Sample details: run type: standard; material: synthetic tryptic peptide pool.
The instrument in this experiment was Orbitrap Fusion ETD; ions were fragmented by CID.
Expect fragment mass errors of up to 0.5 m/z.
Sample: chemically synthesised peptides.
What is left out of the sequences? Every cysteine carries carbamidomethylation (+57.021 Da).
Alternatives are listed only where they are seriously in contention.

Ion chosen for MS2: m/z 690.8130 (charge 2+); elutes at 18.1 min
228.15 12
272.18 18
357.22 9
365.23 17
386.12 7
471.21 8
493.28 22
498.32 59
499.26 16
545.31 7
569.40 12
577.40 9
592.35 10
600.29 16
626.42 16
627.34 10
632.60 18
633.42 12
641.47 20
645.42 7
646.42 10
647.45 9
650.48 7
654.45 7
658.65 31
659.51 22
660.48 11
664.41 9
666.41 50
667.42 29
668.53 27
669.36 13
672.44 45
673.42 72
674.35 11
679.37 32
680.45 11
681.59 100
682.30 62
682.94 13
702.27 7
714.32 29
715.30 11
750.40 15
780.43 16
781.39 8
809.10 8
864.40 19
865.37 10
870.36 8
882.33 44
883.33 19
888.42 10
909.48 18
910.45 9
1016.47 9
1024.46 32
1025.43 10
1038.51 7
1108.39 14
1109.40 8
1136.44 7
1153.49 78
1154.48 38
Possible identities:
1. VQECNASVQSMK, 0.90
Formula: C54H93N17O21S2
Mass error: -4.3 ppm
Cleavages seen: 9 of 11
Measured neutral mass: 1379.611 Da
Peptide ends: one end was not made by the enzyme
Residues whose order the peaks leave open: S10-K12
Peak identities: 228.15 is b2; 357.22 is b3; 365.23 is y3; 493.28 is y4; 577.40 is y10(2+); 592.35 is y5; 641.47 is y11(2+); 679.37 is y6; 680.45 is y6 isotope; 681.59 is precursor-H2O(2+); 702.27 is b6; 750.40 is y7; 864.40 is y8; 865.37 is y8 isotope; 870.36 is b8-H2O; 888.42 is b8; 1016.47 is b9; 1024.46 is y9; 1025.43 is y9 isotope; 1136.44 is y10-NH3; 1153.49 is y10; 1154.48 is y10 isotope